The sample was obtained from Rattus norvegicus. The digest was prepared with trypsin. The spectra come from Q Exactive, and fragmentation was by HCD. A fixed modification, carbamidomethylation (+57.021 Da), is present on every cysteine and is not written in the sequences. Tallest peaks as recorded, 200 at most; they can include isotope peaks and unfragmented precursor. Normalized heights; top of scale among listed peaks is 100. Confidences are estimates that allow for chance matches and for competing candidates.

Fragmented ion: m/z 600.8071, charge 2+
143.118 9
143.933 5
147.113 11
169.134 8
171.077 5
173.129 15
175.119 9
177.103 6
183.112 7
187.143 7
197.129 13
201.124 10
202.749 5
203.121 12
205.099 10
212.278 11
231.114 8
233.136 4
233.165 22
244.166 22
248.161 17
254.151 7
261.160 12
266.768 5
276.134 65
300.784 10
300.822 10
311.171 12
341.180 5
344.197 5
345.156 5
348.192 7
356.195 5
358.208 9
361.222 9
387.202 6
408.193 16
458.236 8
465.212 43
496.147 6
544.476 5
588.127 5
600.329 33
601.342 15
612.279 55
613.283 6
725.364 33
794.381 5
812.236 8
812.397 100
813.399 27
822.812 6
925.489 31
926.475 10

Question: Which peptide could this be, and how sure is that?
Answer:
  AGFLSLFGCTK, very high, 99%

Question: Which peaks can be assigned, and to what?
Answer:
- 147.113: y1 +K
- 248.161: y2 +T
- 408.193: y3 +C
- 465.212: y4 +G
- 612.279: y5 +F
- 725.364: y6 +L
- 812.397: y7 +S
- 925.489: y8 +L
- 276.134: b3 +AGF
- 794.381: y7-H2O
- 458.236: b5-H2O
- 173.129: int. LS-CO
- 177.103: int. GF-CO
- 183.112: int. LS-H2O
- 201.124: int. LS
- 205.099: int. GF
- 233.165: int. FL-CO
- 261.160: int. FL
- 348.192: int. FLS
- 613.283: y5 isotope
- 813.399: y7 isotope

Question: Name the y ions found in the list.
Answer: y1, y2, y3, y4, y5, y6, y7 and y8.

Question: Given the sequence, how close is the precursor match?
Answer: -1.0 ppm, based on a calculated m/z of 600.8077.